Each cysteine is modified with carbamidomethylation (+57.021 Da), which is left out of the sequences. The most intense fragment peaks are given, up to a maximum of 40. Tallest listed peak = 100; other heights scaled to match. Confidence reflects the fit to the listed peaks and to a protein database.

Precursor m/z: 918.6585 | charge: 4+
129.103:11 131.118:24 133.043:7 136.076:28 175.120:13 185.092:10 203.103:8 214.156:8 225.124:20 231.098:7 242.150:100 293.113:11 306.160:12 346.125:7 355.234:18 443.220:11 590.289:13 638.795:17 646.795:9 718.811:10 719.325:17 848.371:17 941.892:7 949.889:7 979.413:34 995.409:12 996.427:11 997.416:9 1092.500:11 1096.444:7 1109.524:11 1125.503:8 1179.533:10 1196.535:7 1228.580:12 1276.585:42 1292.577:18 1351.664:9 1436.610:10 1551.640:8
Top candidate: IQIFEKGDFSGQM[Oxidation]YETTEDCPSIMEQ[Deamidated]FHMR
Confidence: secure
Elemental formula: C158H235N39O54S4; Explained intensity: 76%; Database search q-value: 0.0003; Protein's organism: Homo sapiens; Residues whose order the peaks leave open: I1-Q2, F4-E15, T16-E18
Fragment annotation:
242.150: b2
1276.585: y10
979.413: y7
136.076: imm Y
225.124: b2-NH3
355.234: b3
848.371: y6
719.325: y5
638.795: y10^2+
175.120: y1
590.289: y4
306.160: y2
443.220: y3
293.113: YE internal
1092.500: y8
718.811: y11^2+
185.092: PS internal
1179.533: y9
1436.610: y11
997.416: y16-H2O^2+
214.156: a2
1551.640: y12
203.103: TT internal
231.098: ET internal
133.043: imm C(cam)
941.892: y15^2+
346.125: TED internal

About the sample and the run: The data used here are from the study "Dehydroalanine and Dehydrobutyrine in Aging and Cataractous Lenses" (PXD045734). Sample organism: Homo sapiens. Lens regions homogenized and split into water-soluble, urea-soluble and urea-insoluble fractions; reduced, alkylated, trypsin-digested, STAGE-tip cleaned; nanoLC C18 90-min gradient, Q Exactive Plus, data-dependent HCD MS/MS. Recorded for this sample: material: lens fiber cells; extract: urea-soluble fraction; lens region: inner nucleus. Proteins were digested with trypsin. Precursors were fragmented using HCD.